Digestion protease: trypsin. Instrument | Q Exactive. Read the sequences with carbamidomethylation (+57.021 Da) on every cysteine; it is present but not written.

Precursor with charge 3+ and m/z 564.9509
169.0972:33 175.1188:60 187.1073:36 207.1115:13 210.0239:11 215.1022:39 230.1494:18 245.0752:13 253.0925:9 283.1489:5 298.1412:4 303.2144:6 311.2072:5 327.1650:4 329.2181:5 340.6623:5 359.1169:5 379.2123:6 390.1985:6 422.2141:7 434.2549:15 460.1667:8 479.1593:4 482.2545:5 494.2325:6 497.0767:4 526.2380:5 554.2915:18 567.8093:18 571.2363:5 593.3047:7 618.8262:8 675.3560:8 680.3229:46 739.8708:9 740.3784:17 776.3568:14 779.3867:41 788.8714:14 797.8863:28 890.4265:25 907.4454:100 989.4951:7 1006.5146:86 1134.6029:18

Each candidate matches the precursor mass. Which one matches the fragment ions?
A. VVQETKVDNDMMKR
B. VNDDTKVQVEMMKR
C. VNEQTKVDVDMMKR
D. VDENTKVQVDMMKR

Select D (VDENTKVQVDMMKR). Looking at matched b and y ions, we get 6 for A, 5 for B, 9 for C and 15 for D.

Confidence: 99%
Assigned peaks: 907.4454 (y7) | 1006.5146 (y8) | 175.1188 (y1) | 680.3229 (y5) | 779.3867 (y6) | 215.1022 (b2) | 187.1073 (a2) | 890.4265 (y7-NH3) | 567.8093 (y9^2) | 230.1494 (internal-TK) | 1134.6029 (y9) | 434.2549 (y3) | 788.8714 (y13-NH3^2) | 245.0752 (internal-DE) | 739.8708 (y12^2) | 675.3560 (y11^2) | 460.1667 (internal-DENT) | 989.4951 (y8-NH3) | 390.1985 (y6^2) | 303.2144 (y2) | 329.2181 (internal-TKV) | 340.6623 (y5^2) | 311.2072 (internal-TKV-H2O) | 283.1489 (y4^2) | 359.1169 (internal-DEN)